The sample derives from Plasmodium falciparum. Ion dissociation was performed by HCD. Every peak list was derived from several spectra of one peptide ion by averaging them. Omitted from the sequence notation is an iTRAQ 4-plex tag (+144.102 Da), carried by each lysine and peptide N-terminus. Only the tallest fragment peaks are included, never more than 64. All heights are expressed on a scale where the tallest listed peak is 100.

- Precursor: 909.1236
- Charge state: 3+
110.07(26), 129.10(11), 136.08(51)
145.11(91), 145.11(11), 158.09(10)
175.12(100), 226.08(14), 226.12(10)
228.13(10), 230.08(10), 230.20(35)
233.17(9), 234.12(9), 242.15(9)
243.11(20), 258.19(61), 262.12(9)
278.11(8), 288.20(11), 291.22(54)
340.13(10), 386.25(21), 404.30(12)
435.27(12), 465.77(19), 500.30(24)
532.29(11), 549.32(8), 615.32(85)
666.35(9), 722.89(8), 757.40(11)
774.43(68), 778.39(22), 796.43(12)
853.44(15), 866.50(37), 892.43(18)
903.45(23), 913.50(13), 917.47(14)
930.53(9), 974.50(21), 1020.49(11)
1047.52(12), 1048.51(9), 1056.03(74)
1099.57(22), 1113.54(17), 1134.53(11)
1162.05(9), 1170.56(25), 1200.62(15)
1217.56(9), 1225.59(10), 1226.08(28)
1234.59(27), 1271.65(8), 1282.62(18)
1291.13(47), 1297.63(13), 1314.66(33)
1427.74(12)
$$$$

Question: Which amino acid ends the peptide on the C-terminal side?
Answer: That is arginine (R).

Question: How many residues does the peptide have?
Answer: Length: 21 residues.

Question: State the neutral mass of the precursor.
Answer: Using (m/z − 1.00728) × 3, the mass is 2724.349 Da.

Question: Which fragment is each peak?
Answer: {"175.12": "y1 +R", "288.20": "y2 +I", "435.27": "y3 +F", "549.32": "y4 +N", "774.43": "y6 +PQ", "930.53": "y7 +R", "465.77": "y7^2+", "666.35": "y11^2+", "722.89": "y12^2+ +I", "796.43": "y13^2+ +F", "853.44": "y14^2+ +N", "917.47": "y15^2+ +Q", "974.50": "y16^2+ +N", "1056.03": "y17^2+ +Y", "1113.54": "y18^2+ +D", "1170.56": "y19^2+ +N", "1234.59": "y20^2+ +Q", "258.19": "b1 +L", "386.25": "b2 +Q", "500.30": "b3 +N", "615.32": "b4 +D", "778.39": "b5 +Y", "892.43": "b6 +N", "1020.49": "b7 +Q", "1134.53": "b8 +N", "158.09": "y1-NH3", "532.29": "y4-NH3", "757.40": "y6-NH3", "913.50": "y7-NH3", "1099.57": "y9-NH3", "1200.62": "y10-NH3", "1314.66": "y11-NH3", "1427.74": "y12-NH3", "1047.52": "y17-NH3^2+", "1162.05": "y19-NH3^2+", "1225.59": "y20-H2O^2+", "1226.08": "y20-NH3^2+", "230.20": "a1", "903.45": "precursor-NH3^3+", "226.12": "internal PQ", "228.13": "internal IN", "230.08": "internal ND", "234.12": "internal NF-CO", "243.11": "internal QN", "262.12": "internal NF", "278.11": "internal YN", "136.08": "imm. Y", "145.11": "intact tag"}

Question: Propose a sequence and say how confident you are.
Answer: LQNDYNQNFINTGERPQNFIR - 0.99